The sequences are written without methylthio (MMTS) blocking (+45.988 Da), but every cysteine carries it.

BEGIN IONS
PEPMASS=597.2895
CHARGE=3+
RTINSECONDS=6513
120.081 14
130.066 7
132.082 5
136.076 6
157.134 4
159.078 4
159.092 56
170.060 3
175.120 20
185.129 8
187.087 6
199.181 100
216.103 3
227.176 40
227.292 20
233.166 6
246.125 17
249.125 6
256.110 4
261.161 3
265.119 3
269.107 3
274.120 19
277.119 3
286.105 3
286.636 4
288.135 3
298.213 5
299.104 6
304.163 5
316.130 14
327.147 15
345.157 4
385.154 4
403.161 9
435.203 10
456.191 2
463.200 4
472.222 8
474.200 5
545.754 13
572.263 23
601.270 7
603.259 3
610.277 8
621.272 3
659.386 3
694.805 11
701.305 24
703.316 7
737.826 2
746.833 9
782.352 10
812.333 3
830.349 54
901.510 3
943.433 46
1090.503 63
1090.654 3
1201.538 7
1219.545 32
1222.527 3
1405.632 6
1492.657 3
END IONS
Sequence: LLASWEFLEEHMER
Estimated confidence: 99%
Other contenders: none found
Mods: none; Elemental formula: C81H120N20O24S; Bonds covered: 12 of 13; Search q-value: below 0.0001; Source protein: Acetyl-CoA carboxylase 1 (ACC1, Q38970); Position in protein: 1098-1111
Matched peaks: {"immonium F": 120.08, "internal LA-CO": 157.13, "internal AS": 159.08, "immonium W": 159.09, "y(1)": 175.12, "internal LA": 185.13, "a(2)": 199.18, "b(2)": 227.18, "internal FL-CO": 233.17, "internal SW-CO": 246.13, "internal EF-CO": 249.13, "internal SW-H2O": 256.11, "internal FL": 261.16, "internal HM": 269.11, "internal SW": 274.12, "internal EF": 277.12, "y(4)²⁺": 286.64, "internal WE-CO": 288.14, "b(3)": 298.21, "y(2)": 304.16, "internal WE": 316.13, "internal ASW-H2O": 327.15, "internal ASW": 345.16, "internal SWE-H2O": 385.15, "internal SWE": 403.16, "y(3)": 435.20, "internal WEF": 463.20, "y(7)²⁺": 472.22, "internal ASWE": 474.20, "y(8)²⁺": 545.75, "y(4)": 572.26, "y(9)-H2O²⁺": 601.27, "y(9)²⁺": 610.28, "y(10)-NH3²⁺": 694.81, "y(5)": 701.31, "y(10)²⁺": 703.32, "y(11)-H2O²⁺": 737.83, "y(11)²⁺": 746.83, "y(12)²⁺": 782.35, "y(6)-H2O": 812.33, "y(6)": 830.35, "y(7)": 943.43, "y(8)": 1090.50, "y(9)-H2O": 1201.54, "y(9)": 1219.55, "y(10)": 1405.63, "y(11)": 1492.66}

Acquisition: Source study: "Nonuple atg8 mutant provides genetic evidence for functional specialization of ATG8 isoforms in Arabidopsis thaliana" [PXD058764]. The material is from Arabidopsis thaliana. Recorded for this sample: strain: Col-0; material: seedlings, 7-day-old; extract: streptavidin pull-down of biotinylated proteins, on-bead trypsin digest. Digest: trypsin. Fragmentation: HCD; instrument: Orbitrap Exploris 480.